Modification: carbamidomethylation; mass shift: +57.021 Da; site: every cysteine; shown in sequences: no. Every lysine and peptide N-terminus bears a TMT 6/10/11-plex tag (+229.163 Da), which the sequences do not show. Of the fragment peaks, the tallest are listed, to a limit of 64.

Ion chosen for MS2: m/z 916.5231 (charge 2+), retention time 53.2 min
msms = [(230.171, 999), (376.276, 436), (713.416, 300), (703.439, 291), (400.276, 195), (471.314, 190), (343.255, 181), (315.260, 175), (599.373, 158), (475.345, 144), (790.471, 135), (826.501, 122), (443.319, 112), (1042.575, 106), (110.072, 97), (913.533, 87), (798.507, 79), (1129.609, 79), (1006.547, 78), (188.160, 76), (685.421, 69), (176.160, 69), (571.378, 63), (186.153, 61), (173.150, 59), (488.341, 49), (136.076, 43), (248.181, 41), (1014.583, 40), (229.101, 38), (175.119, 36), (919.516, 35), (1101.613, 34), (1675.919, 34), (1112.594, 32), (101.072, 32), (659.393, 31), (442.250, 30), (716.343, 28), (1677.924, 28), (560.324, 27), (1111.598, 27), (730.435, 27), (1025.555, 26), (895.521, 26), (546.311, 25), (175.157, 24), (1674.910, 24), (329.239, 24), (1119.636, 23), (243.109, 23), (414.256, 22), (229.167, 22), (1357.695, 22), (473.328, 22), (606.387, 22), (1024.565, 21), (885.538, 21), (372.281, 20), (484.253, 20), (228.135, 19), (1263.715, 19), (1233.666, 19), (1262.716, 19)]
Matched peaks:
y1: 376.276
y2: 475.345
y3: 606.387
y4: 703.439
y5: 790.471
y6: 919.516
y7: 1006.547
y8: 1119.636
y8²⁺: 560.324
y9: 1233.666
b1: 343.255
b2: 400.276
b3: 471.314
b4: 599.373
b5: 713.416
b6: 826.501
b7: 913.533
b8: 1042.575
b9: 1129.609
b11: 1357.695
y8-H2O: 1101.613
b7-H2O: 895.521
b8-H2O: 1024.565
b8-NH3: 1025.555
b9-H2O: 1111.598
a1: 315.260
a2: 372.281
a3: 443.319
a4: 571.378
a5: 685.421
a6: 798.507
a7: 885.538
a8: 1014.583
internal-NL: 228.135
internal-PM: 229.101
internal-QN: 243.109
immonium Q: 101.072
tag ion: 230.171
b9-H2O 13C: 1112.594
Candidates:
1. LGAQNLSESPMVK, 99%
Modified residues: only the fixed ones; Molecular formula: C74[13C]8H140N18[15N]2O24S; Explained intensity: 83%; From protein: Parkinson disease protein 7 homolog (Park7, Q99LX0); Protein positions: 77-89; Protein's organism: Mus musculus; Observed mass: 1831.032 Da

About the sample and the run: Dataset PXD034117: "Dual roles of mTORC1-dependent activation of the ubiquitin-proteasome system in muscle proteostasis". Organism: Mus musculus. The sample: material: skeletal muscle. Proteins were subjected to digestion with trypsin. Tandem mass spectra were obtained on Q Exactive HF.